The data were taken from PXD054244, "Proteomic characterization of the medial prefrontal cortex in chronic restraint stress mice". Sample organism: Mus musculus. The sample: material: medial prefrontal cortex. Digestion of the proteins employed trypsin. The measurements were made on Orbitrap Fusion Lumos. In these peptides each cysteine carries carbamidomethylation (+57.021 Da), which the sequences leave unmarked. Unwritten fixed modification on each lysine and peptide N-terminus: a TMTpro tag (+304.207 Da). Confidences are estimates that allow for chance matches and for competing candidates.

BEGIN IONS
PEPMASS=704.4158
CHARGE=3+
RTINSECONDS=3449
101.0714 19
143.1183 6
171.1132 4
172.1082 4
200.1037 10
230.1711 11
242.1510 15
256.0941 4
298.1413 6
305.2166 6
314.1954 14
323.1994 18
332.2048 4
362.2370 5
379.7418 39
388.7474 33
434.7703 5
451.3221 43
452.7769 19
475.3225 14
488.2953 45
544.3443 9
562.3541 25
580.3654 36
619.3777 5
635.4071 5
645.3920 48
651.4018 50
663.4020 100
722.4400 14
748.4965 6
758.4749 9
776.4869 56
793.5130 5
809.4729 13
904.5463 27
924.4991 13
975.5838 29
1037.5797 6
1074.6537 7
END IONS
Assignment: GLSTLQAVLDSAAEK - 0.99
Theoretical neutral mass: 2110.2131 Da; Matched intensity: 73%; Bonds covered: 14 of 14; Source protein: Glutamate receptor 2 (Gria2, P23819); Position in protein: 157-171; Organism: Mus musculus; Observed mass: 2110.226 Da
Interpreted peaks: [(451.3221, "y1+"), (580.3654, "y2+"), (651.4018, "y3+"), (722.4400, "y4+"), (809.4729, "y5+"), (924.4991, "y6+"), (1037.5797, "y7+"), (362.2370, "b1+"), (475.3225, "b2+"), (562.3541, "b3+"), (663.4020, "b4+"), (776.4869, "b5+"), (904.5463, "b6+"), (975.5838, "b7+"), (1074.6537, "b8+"), (544.3443, "b3-H2O+"), (645.3920, "b4-H2O+"), (758.4749, "b5-H2O+"), (635.4071, "a4+"), (748.4965, "a5+"), (143.1183, "internal AV-CO"), (171.1132, "internal AV"), (172.1082, "internal QA-CO"), (200.1037, "internal QA"), (242.1510, "internal LQ"), (101.0714, "immonium Q"), (305.2166, "cleaved tag")]